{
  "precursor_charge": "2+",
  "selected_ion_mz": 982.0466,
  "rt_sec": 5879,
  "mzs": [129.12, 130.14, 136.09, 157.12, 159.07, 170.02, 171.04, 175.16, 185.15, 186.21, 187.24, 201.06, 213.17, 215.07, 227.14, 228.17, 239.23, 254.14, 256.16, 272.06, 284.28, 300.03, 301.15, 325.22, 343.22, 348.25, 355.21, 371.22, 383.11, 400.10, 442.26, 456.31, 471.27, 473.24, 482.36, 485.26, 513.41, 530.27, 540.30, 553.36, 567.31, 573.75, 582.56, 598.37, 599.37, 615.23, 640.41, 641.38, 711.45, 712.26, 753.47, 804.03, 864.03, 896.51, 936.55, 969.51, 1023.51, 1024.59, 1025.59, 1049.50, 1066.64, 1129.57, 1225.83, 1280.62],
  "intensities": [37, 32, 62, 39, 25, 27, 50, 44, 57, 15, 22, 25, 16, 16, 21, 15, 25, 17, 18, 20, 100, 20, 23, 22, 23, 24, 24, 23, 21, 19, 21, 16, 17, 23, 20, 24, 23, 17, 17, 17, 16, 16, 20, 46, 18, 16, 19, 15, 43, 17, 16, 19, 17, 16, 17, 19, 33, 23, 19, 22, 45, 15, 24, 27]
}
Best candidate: VALVTGAASGIGAAIASAYATK, 0.90
Mods: none
Chemical formula: C87H147N23O28
Theoretical neutral mass: 1962.0786 Da
Precursor error: +0.0 ppm
Intensity explained: 37%
Backbone bonds with an ion: 9 of 21
Organism: Mycolicibacterium smegmatis
Observed mass: 1962.079 Da
Stretches of unproven order: V1-A2, T5-A8, S9-I11, G12-I15, Y19-K22
Annotation: 129.12: y1-H2O | 136.09: imm(Y) | 171.04: b2 | 256.16: a3 | 284.28: b3 | 301.15: y3-H2O | 355.21: a4 | 383.11: b4 | 456.31: a5 | 482.36: y4 | 513.41: a6 | 553.36: y5 | 640.41: y6 | 711.45: y7 | 712.26: y7 M+1 | 969.51: a12 | 1023.51: y11 | 1024.59: y11 M+1 | 1280.62: y14

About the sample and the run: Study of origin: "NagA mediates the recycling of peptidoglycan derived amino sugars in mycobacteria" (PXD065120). The specimen is from Mycolicibacterium smegmatis. Sample conditions: material: whole cells; medium: Middlebrook 7H9; time: mid-exponential phase (OD600 0.8); genotype: wild type. Enzyme used for proteolysis: trypsin. Analysis was carried out on Orbitrap Fusion. The fragment scans are low resolution (about ±0.5 m/z).